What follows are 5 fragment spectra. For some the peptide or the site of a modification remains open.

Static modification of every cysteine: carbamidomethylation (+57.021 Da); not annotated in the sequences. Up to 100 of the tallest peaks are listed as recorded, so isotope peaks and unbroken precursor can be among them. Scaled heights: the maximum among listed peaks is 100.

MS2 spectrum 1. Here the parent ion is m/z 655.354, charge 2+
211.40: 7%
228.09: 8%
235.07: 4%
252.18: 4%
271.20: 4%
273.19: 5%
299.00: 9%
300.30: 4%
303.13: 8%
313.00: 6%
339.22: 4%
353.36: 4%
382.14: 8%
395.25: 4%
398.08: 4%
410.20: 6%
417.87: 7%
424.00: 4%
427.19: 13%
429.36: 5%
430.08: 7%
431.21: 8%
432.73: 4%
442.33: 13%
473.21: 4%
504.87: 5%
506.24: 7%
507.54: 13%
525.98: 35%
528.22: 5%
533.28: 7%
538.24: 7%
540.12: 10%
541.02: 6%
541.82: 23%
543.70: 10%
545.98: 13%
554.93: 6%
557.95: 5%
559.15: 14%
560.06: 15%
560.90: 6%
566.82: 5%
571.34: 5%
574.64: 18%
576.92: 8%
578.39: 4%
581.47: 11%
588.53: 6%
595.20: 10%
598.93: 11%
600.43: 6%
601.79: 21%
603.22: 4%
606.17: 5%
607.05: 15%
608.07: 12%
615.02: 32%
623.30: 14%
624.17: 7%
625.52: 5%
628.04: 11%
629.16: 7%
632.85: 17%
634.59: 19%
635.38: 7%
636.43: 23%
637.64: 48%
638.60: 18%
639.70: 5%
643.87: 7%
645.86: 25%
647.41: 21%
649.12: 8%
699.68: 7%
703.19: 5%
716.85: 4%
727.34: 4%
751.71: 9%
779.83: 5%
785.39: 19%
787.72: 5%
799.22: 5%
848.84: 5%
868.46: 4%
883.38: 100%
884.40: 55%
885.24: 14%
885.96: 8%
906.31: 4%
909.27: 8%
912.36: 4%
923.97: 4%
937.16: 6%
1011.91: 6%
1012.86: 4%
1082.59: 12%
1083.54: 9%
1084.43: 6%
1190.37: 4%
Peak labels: 303.13: y2 +QR; 431.21: y3 +Q; 559.15: y4 +Q; 883.38: y7 +PVQ; 442.33: y7++; 1082.59: y9 +AQ; 541.82: y9++; 228.09: b2 +VQ; 299.00: b3 +A; 427.19: b4 +Q; 623.30: b6 +PV; 410.20: b4-NH3; 271.20: a3; 624.17: b6 M+1; 884.40: y7 M+1; 1083.54: y9 M+1
Peptide: VQAQPVQQQQR
How sure: good, 90%
Share of listed intensity explained: 28%
Cleavages seen: 7 of 10
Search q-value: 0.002
Organism: Chlamydomonas reinhardtii
Order taken from the database: V1-Q2, P5-V6, Q10-R11

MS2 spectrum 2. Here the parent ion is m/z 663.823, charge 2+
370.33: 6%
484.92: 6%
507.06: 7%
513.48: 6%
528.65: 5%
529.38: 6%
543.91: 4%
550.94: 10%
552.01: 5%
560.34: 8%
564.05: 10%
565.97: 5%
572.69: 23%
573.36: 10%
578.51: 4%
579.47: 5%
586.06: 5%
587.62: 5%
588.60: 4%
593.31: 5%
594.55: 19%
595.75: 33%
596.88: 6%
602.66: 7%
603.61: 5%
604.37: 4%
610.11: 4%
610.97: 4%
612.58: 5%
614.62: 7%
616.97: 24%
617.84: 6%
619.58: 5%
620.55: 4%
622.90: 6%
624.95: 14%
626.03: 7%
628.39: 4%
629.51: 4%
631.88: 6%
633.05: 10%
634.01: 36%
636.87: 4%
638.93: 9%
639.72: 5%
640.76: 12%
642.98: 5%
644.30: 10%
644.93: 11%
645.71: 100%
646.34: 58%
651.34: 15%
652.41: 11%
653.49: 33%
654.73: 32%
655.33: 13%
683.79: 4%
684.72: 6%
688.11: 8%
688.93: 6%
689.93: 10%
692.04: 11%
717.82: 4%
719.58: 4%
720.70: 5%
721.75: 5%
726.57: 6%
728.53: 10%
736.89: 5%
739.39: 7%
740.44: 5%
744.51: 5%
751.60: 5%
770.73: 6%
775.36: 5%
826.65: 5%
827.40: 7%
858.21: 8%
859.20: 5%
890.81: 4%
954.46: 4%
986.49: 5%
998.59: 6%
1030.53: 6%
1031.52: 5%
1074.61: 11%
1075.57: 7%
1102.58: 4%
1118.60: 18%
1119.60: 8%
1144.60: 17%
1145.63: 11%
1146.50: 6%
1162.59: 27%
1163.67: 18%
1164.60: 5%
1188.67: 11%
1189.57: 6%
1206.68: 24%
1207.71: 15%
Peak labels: 645.71: y6; 744.51: y7 +V; 1118.60: y11; 595.75: y12++ +A; 739.39: b8; 628.39: y6-NH3; 1119.60: y11 M+1
Peptide: HASATDVGDGLQR
How sure: tentative, 50%

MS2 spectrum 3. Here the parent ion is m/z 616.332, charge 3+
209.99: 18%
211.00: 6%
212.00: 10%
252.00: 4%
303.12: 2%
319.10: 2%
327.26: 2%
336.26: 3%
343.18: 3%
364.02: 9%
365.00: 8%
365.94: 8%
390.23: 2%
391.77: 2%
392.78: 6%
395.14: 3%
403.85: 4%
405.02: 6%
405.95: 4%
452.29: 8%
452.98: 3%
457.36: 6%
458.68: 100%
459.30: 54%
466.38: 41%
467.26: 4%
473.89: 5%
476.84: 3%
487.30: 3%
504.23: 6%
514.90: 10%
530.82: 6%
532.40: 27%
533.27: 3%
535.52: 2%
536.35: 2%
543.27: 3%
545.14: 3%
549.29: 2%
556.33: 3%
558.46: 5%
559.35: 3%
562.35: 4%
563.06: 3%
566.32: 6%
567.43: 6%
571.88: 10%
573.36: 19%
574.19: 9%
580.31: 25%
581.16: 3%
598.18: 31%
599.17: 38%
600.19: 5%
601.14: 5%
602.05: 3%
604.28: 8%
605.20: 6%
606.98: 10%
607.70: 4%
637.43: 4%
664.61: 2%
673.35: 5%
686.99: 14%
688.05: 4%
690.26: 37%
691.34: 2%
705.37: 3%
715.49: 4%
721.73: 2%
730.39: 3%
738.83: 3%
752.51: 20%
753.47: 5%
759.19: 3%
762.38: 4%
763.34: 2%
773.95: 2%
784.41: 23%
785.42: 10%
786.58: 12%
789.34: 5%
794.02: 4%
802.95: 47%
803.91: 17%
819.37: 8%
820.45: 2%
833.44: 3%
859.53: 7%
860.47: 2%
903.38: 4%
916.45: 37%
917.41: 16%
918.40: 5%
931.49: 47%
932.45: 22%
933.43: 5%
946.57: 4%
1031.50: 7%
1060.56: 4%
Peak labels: 549.29: y5; 705.37: y7 +GV; 762.38: y8 +G; 819.37: y9 +G; 916.45: y10 +P; 458.68: y10++; 532.40: y11++ +F; 487.30: b5; 784.41: b8 +SPL; 931.49: b9 +F; 466.38: b9++; 514.90: b10++ +P; 571.88: b12++ +GG; 580.31: y12-NH3++ or y12-H2O++; 763.34: y8 M+1; 785.42: b8 M+1; 820.45: y9 M+1; 917.41: y10 M+1; 932.45: b9 M+1
Peptide: RGSSVSPLFPGGGVTFGPK
How sure: good, 90%
Share of listed intensity explained: 39%
Cleavages seen: 7 of 18
Order taken from the database: R1-V5, S6-L8, G13-V14, T15-K19

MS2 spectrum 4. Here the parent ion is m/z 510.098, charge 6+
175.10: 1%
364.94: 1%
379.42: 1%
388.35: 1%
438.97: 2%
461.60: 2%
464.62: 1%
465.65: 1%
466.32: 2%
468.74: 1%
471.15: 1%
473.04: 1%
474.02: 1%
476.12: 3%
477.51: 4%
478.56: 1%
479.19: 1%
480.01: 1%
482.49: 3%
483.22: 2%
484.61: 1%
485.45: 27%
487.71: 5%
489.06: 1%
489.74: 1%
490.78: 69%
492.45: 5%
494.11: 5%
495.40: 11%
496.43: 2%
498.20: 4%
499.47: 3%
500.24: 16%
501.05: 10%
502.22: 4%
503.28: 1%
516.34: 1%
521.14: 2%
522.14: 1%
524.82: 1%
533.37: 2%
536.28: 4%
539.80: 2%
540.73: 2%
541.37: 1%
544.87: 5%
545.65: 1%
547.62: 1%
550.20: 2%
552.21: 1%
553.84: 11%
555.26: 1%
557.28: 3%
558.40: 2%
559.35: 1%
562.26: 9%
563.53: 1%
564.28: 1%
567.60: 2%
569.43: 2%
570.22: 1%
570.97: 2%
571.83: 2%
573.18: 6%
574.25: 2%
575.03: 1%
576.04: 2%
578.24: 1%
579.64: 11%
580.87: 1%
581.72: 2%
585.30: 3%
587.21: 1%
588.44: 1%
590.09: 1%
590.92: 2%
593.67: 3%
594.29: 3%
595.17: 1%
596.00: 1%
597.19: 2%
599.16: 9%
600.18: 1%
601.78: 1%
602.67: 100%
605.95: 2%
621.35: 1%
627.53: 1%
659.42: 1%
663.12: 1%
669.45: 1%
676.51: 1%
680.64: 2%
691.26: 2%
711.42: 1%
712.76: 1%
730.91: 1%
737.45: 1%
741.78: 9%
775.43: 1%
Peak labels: no ion series assigned
Peptide: unidentified

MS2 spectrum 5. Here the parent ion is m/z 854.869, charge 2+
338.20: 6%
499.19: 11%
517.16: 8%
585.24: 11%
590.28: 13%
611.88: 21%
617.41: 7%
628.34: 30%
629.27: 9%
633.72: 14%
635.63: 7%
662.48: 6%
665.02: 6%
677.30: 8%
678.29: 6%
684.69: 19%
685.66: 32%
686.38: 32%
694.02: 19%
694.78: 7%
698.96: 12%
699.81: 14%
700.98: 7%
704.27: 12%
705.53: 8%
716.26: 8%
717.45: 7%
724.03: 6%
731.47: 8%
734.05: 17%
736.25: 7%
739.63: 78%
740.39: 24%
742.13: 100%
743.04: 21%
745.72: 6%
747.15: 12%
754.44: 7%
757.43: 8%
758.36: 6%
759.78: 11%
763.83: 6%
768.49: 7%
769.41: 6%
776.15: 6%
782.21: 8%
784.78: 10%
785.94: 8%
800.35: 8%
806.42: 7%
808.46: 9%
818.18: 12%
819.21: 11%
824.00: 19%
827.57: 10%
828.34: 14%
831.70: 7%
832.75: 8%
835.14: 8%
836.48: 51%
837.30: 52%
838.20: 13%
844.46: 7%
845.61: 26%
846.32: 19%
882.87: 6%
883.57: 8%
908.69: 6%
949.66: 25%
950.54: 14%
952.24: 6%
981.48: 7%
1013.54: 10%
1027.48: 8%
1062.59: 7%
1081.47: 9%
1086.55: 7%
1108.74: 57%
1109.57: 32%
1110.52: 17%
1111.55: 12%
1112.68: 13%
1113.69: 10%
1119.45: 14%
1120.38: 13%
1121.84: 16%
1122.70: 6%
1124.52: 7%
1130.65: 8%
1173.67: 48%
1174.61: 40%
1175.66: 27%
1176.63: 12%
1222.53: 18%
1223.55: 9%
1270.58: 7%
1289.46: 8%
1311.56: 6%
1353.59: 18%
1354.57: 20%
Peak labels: no ion series assigned
Peptide: unassigned

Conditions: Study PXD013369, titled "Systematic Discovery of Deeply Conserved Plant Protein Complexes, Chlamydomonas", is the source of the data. The biological material was derived from Chlamydomonas reinhardtii. Protease: trypsin. Fragment tolerance: 0.5 m/z.